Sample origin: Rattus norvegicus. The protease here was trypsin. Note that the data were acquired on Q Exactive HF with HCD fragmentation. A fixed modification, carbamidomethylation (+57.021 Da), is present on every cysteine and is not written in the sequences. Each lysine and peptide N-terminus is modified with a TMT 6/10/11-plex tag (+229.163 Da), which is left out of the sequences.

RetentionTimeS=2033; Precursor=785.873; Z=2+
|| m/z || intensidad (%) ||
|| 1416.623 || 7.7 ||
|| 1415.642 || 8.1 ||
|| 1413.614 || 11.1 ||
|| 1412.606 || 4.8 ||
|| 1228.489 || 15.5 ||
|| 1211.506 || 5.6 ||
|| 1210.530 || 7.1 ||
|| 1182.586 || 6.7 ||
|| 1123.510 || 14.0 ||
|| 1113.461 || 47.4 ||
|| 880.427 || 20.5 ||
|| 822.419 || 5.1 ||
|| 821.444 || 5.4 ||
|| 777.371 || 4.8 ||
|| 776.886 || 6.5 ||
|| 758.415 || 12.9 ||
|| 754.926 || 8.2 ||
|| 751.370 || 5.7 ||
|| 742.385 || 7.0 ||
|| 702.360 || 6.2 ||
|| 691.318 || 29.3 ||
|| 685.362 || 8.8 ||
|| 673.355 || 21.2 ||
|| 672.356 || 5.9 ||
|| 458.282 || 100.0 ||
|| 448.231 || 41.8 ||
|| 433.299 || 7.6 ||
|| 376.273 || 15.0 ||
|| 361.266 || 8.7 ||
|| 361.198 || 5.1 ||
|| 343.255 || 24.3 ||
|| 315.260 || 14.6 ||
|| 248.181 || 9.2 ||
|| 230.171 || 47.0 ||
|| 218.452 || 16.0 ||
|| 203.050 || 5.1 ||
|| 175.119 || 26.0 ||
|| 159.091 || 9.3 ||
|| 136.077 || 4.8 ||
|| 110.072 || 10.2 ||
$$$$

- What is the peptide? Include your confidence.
  1. LN[Deamidated]GYSDAGDSWR (prob. 0.99)

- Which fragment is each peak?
  y1 at 175.119, y2 at 361.198, y3 at 448.231, y6 at 691.318, y10 at 1113.461, y11 at 1228.489, b1 at 343.255, b2 at 458.282, b6 at 880.427, b9 at 1123.510, a1 at 315.260, immonium Y at 136.077, immonium W at 159.091, whole tag at 230.171